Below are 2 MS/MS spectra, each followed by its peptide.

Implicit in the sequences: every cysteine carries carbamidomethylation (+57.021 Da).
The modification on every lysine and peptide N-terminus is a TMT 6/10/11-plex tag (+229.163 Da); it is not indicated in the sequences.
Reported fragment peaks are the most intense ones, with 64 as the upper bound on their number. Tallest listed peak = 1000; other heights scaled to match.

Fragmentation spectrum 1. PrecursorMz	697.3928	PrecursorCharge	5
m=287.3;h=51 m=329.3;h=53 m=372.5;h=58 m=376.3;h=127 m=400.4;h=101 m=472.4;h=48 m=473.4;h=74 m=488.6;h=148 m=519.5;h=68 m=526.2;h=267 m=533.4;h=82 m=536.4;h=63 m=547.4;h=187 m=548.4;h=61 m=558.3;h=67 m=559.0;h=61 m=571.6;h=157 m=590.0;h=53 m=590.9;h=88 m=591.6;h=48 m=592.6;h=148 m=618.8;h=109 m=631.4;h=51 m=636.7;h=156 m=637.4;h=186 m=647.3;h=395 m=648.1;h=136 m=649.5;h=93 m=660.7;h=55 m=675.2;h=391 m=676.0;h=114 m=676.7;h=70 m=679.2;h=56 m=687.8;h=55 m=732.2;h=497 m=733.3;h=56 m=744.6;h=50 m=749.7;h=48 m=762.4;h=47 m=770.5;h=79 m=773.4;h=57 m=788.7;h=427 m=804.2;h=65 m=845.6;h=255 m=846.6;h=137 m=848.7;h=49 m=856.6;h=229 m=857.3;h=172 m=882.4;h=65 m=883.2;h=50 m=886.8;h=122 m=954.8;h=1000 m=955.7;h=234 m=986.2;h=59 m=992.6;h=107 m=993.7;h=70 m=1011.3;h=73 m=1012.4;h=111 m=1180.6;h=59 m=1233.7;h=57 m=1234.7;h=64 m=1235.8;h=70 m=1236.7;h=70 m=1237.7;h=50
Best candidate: HIAQLAGNSDLILPVPAFNVINGGSHAGNK (fairly high)
Modified residues: only the fixed ones; Explained intensity: 47%; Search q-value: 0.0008; Source protein: Gamma-enolase (Eno2, P17183); Position in protein: 133-162
Peak assignments: y1 376.3, y2-H2O 472.4, y2-NH3 473.4, b3-H2O 533.4, y3 547.4, y3+i 548.4, y15³⁺ 571.6, y10²⁺ 592.6, b10²⁺ 618.8, y17³⁺ 636.7, b12²⁺ 732.2, b13²⁺ 788.7, b6-H2O 845.6, b6-H2O+i 846.6, y15²⁺ 856.6, b15²⁺ 886.8, y17²⁺ 954.8, y18²⁺ 1011.3

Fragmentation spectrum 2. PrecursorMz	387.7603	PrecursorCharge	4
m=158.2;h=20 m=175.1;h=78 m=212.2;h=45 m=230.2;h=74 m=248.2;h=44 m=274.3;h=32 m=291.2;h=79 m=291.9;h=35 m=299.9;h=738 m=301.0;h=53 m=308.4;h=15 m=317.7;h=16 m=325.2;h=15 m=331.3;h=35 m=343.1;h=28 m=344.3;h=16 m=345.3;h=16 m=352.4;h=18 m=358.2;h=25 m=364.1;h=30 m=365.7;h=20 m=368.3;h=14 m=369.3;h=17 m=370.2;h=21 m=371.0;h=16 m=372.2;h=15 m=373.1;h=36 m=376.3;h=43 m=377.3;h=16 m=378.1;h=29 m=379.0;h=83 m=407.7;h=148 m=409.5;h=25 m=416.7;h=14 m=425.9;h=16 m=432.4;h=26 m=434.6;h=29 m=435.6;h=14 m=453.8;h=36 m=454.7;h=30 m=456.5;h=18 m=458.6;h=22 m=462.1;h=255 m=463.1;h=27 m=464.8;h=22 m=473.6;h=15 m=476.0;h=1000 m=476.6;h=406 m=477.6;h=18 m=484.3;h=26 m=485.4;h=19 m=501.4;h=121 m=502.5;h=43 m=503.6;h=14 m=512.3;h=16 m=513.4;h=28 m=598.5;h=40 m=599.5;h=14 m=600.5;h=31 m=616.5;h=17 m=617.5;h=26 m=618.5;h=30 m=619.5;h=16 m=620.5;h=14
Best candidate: LLKHPNIVR (high)
Modified residues: only the fixed ones; Explained intensity: 52%; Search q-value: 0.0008
Peak assignments: y1 175.1, y2 274.3, y5²⁺ 299.9, b3²⁺ 407.7, b4²⁺ 476.0, y4 501.4, y4+i 502.5, y5 598.5, y5+i 599.5

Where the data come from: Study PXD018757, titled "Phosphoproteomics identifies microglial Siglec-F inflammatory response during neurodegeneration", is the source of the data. Sample: Mus musculus. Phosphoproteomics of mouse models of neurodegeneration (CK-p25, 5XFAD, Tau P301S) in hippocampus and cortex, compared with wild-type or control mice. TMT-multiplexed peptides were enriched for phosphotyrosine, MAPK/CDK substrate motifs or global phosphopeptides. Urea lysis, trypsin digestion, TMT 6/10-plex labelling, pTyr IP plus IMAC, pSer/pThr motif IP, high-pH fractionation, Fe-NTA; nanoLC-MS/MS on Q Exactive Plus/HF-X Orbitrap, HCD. Recorded for this sample: method: TMT labelled, phosphopeptide enrichment, LC-MS/MS. Digestion: trypsin. Peptides were fragmented with CID. Fragments were measured at unit resolution, so match them within 0.5 m/z.